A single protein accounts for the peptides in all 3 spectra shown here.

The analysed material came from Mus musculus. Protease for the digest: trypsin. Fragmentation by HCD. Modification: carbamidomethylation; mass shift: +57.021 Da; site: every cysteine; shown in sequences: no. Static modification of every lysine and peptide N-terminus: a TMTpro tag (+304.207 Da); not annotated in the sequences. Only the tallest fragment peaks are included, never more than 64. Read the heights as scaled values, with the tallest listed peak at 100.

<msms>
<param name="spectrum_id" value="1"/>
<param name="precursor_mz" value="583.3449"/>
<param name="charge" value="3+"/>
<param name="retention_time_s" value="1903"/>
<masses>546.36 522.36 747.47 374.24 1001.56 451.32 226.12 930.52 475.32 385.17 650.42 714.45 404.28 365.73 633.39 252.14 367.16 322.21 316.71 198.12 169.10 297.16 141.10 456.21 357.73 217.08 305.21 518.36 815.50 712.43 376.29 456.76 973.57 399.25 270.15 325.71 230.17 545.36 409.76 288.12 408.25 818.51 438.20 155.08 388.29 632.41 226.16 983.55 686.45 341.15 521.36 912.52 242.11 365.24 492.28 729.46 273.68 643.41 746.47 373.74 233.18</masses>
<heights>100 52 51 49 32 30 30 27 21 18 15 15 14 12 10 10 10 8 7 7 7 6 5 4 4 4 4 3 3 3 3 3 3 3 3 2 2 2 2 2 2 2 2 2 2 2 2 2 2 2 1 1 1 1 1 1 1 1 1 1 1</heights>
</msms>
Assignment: VAAPATDAPQAK
Probability: 99%
Competing matches: -
Peaks accounted for: 141.10: internal AP-CO, 169.10: internal AP, 198.12: internal PQ-CO, 217.08: internal TD, 226.12: internal PQ, 226.16: y1²⁺, 252.14: internal PAT-H2O, 270.15: internal PAT, 288.12: internal ATD, 297.16: internal APQ, 305.21: tag ion, 325.71: y3²⁺, 365.73: y4-NH3²⁺, 374.24: y4²⁺, 376.29: a1, 385.17: internal PATD, 404.28: b1, 409.76: y5²⁺, 451.32: y1, 456.21: internal PATDA, 475.32: b2, 518.36: a3, 522.36: y2, 546.36: b3, 632.41: y3-H2O, 633.39: y3-NH3, 643.41: b4, 650.42: y3, 686.45: a5, 714.45: b5, 729.46: y4-H2O, 747.47: y4, 815.50: b6, 818.51: y5, 912.52: b7-H2O, 930.52: b7, 973.57: a8, 983.55: b8-H2O, 1001.56: b8

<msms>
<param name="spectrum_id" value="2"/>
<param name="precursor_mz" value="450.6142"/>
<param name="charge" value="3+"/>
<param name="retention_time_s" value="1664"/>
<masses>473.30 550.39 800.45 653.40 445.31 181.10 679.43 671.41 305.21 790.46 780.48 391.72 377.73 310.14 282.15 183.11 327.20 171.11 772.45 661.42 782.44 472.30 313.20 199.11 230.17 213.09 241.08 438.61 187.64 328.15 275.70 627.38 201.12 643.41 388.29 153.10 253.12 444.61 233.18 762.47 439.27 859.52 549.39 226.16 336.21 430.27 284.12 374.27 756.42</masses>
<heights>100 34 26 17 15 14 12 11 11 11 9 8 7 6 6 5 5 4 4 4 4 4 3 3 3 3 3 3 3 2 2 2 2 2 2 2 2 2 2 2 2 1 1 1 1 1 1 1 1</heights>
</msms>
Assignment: PAPTEVK
Probability: 99%
Competing matches: -
Peaks accounted for: 171.11: internal PT-CO, 181.10: internal PT-H2O, 199.11: internal PT, 226.16: y1²⁺, 275.70: y2²⁺, 305.21: tag ion, 310.14: internal PTE-H2O, 328.15: internal PTE, 374.27: a1, 430.27: y5-H2O²⁺, 439.27: y5²⁺, 444.61: p-H2O³⁺, 445.31: a2, 473.30: b2, 550.39: y2, 643.41: a4, 653.40: b4-H2O, 661.42: y3-H2O, 671.41: b4, 679.43: y3, 762.47: y4-H2O, 772.45: a5, 780.48: y4, 782.44: b5-H2O, 800.45: b5, 859.52: y5-H2O

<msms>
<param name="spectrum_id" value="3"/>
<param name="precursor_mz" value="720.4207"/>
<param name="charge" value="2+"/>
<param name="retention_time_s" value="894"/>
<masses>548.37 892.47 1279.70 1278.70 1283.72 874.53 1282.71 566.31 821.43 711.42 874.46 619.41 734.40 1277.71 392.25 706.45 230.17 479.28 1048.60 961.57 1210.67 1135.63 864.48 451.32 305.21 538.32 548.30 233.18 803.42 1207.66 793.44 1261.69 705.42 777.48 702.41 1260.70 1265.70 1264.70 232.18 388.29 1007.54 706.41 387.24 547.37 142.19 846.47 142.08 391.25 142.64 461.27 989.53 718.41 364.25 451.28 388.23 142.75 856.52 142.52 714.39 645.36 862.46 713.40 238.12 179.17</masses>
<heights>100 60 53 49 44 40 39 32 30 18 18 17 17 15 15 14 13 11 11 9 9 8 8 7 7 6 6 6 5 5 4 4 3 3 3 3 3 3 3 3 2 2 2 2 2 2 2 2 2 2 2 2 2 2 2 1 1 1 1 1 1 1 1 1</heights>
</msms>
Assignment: SSSPASAPK
Probability: 99%
Competing matches: -
Peaks accounted for: 305.21: tag ion, 364.25: a1, 392.25: b1, 451.28: a2, 451.32: y1, 461.27: b2-H2O, 479.28: b2, 538.32: a3, 548.30: b3-H2O, 548.37: y2, 566.31: b3, 619.41: y3, 645.36: b4-H2O, 706.41: a5, 706.45: y4, 711.42: p-H2O²⁺, 734.40: b5, 777.48: y5, 793.44: a6, 803.42: b6-H2O, 821.43: b6, 856.52: y6-H2O, 864.48: a7, 874.46: b7-H2O, 874.53: y6, 892.47: b7, 961.57: y7, 989.53: b8, 1048.60: y8

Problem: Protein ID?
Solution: Neural cell adhesion molecule 1 (Ncam1, P13595).

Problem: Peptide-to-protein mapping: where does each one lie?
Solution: SSSPASAPK (885-893), VAAPATDAPQAK (963-974), PAPTEVK (1093-1099).

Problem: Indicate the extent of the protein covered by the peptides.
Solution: Coverage = 28/1115 residues = 3%.